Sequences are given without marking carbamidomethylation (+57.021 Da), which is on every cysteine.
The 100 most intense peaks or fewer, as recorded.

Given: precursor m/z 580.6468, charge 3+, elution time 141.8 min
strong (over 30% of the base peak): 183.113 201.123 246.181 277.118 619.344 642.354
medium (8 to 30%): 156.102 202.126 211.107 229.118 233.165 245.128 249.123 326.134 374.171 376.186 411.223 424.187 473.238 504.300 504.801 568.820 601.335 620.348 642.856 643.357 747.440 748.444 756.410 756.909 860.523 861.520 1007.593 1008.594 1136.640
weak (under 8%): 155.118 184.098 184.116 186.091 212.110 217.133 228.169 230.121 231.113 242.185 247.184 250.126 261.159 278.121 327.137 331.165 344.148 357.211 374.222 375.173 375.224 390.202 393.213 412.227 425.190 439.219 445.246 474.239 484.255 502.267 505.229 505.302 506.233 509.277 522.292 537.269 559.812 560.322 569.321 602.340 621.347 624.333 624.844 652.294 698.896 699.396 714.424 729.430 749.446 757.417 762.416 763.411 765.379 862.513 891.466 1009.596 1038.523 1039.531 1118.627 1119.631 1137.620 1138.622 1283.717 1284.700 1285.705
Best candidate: EVDIFEFLKPFEVK, 99%
Modifications: none
Monoisotopic mass: 1738.9182 Da
Mass error: +0.2 ppm
Matched intensity: 80%
Bonds covered: 11 of 13
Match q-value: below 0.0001
Measured neutral mass: 1738.919 Da
Annotated peaks: 201.123: a2, 619.344: y5, 277.118: internal FE, 642.354: y10^2, 246.181: y2, 249.123: internal FE-CO, 642.856: y10^2 13C, 229.118: b2, 374.171: internal PFE, 747.440: y6, 211.107: b2-H2O, 1007.593: y8, 620.348: y5 13C, 424.187: internal FEF, 326.134: b3-H2O, 860.523: y7, 504.300: y8^2, 1008.594: y8 13C, 473.238: internal PFEV, 643.357: y10^2 13C2, 504.801: y8^2 13C, 233.165: internal IF-CO, 568.820: y9^2, 861.520: y7 13C, 202.126: a2 13C, 748.444: y6 13C, 756.909: y12^2 13C, 245.128: internal PF, 376.186: internal DIF, 601.335: y5-H2O, 756.410: y12^2, 1136.640: y9, 278.121: internal FE 13C, 505.229: internal DIFE, 261.159: internal IF, 242.185: internal LK, 425.190: internal FEF 13C, 502.267: internal KPFE, 569.321: y9^2 13C, 217.133: internal PF-CO, 757.417: y12^2 13C2, 390.202: internal IFE, 375.173: internal PFE 13C, 698.896: y11^2, 559.812: y9-H2O^2, 537.269: internal IFEF, 699.396: y11^2 13C, 1009.596: y8 13C2, 228.169: y2-H2O, 357.211: y3-H2O, 621.347: y5 13C2, 602.340: y5-H2O 13C, 247.184: y2 13C, 474.239: internal PFEV 13C, 375.224: y3, 522.292: y4, 439.219: b4-H2O, 250.126: internal FE-CO 13C, 749.446: y6 13C2, 729.430: y6-H2O, 327.137: b3-H2O 13C, 374.222: y6^2, 230.121: b2 13C, 506.233: internal DIFE 13C, 212.110: b2-H2O 13C, 344.148: b3, 1119.631: y9-H2O 13C, 1118.627: y9-H2O, 505.302: y8^2 13C2

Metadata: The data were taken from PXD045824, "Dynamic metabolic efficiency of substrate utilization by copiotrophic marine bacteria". Species listed for the study: Alteromonas macleodii and Ruegeria pomeroyi DSS-3. Sample conditions: strain: DSS-3; material: cells; medium: acetate. The protease used was trypsin. Data acquired on Orbitrap Fusion.